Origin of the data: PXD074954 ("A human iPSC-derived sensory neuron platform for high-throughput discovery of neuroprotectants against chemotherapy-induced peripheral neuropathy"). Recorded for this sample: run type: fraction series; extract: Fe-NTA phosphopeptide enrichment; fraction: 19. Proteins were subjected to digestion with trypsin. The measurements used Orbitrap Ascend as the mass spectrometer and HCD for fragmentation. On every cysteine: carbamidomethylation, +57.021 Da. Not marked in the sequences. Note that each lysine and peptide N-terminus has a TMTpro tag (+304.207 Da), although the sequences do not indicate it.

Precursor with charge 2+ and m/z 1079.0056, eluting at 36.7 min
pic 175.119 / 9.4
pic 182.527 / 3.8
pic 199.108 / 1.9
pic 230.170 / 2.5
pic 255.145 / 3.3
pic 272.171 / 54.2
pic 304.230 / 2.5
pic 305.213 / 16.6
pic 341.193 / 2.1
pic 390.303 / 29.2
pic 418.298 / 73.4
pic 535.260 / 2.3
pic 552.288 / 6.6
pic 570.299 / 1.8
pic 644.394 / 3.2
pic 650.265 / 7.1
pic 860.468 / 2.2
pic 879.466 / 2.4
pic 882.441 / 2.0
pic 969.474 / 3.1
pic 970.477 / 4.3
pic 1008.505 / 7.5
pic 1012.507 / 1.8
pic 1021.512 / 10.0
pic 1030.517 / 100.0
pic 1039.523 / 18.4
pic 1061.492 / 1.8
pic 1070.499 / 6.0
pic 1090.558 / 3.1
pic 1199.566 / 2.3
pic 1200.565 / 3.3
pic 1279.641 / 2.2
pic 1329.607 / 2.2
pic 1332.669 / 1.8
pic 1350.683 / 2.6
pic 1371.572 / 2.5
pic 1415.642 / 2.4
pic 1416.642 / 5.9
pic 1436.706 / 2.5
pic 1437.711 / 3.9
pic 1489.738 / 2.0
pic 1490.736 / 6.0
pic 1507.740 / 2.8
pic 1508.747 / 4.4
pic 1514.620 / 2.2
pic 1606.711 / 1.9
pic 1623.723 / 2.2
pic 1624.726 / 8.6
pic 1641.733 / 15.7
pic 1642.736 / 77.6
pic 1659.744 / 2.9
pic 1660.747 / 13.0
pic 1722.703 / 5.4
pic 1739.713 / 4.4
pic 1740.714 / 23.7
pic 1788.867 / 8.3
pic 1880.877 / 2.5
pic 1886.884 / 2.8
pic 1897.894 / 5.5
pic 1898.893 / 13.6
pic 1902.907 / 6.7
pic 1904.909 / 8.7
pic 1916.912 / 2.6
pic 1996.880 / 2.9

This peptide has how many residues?
Residues: 17.

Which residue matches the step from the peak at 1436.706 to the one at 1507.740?
The difference is 71.034, which corresponds to alanine (A), residue mass 71.037.

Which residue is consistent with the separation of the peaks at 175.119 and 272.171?
Taking the difference yields 97.052, in agreement with proline (P), residue mass 97.053.

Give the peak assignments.
y1: 175.119
y2: 272.171
y5: 650.265
y16: 1739.713
b1: 418.298
b3: 644.394
b5: 860.468
b7: 1090.558
b11: 1436.706
b12: 1507.740
y2-NH3: 255.145
y3-H3PO4: 341.193
y5-H3PO4: 552.288
y9-H3PO4: 882.441
y10-H3PO4: 969.474
y12-H3PO4: 1199.566
y14-H3PO4: 1415.642
y16-H3PO4: 1641.733
b12-H2O: 1489.738
a1: 390.303
parent-NH3(2+): 1070.499
tag ion: 305.213
y12-H3PO4 iso1: 1200.565
b11 iso1: 1437.711
b12 iso1: 1508.747

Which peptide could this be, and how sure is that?
1. IPESETESTASAPNS(+79.97)PR, 0.99

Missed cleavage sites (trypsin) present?
Missed sites: 0.

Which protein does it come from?
Son of sevenless homolog 1 (SOS1, Q07889), residues 1068 to 1084.

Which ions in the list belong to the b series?
b1, b3, b5, b7, b11 and b12.

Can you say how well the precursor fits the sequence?
Against the calculated m/z of 1079.0052, the error is +0.3 ppm.